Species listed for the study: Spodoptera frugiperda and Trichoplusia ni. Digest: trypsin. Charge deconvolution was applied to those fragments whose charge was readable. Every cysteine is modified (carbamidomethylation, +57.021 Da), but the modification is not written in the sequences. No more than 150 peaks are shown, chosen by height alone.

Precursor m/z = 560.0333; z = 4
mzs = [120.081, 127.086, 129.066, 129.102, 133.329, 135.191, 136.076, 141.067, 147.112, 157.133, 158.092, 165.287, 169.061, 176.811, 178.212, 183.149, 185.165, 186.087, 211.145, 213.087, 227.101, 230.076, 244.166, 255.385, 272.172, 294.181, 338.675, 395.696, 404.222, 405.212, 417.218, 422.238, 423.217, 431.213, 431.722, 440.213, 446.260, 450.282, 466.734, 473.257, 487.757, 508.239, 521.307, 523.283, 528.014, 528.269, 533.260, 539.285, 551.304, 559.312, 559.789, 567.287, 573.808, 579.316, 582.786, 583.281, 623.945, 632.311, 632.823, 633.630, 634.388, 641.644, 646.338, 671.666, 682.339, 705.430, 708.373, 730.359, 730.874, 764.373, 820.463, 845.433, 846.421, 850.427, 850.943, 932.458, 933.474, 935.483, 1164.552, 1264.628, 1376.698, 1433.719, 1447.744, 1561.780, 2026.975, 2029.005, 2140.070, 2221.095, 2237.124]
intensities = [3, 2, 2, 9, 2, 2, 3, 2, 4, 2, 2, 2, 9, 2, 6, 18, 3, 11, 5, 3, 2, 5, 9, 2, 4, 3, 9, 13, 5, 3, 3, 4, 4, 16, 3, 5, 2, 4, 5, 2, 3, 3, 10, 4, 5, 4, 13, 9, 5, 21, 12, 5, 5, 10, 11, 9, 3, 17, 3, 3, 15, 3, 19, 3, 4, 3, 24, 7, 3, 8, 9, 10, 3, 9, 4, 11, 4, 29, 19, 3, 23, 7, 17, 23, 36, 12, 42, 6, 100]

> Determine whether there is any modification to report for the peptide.
No, none to report.

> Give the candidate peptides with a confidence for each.
PLDNVHNALVTMSHEEFRK (confidence 0.99)

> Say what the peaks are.
2237.124 prec
2140.070 y18
2026.975 y17
708.373 y5
1561.780 y13
1376.698 y11
1164.552 y9
183.149 a2
1447.744 y12
632.311 y10++
431.213 b8++
395.696 b7++
932.458 y7
186.087 internal NA
845.433 y6
338.675 b6++
129.102 y1-H2O
539.285 b5
466.734 y7++
211.145 b2
230.076 internal DN
440.213 b4
423.217 y6++
450.282 y3
147.112 y1
487.757 b9++
120.081 imm. F
158.092 internal NA-CO

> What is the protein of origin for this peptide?
Rhodanese domain-containing protein CG4456-like isoform X1 (LOC113500776, A0A7E5W9Z8, Trichoplusia ni), residues 93 to 111.

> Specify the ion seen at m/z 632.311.
The m/z 632.311 peak is y10++, meaning the last 10 residues (VTMSHEEFRK), charge 2+.

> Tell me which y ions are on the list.
y1, y3, y5, y6, y7, y9, y10, y11, y12, y13, y17 and y18.

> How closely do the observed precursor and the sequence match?
Referenced to the computed m/z of 560.0337, the error is -0.8 ppm.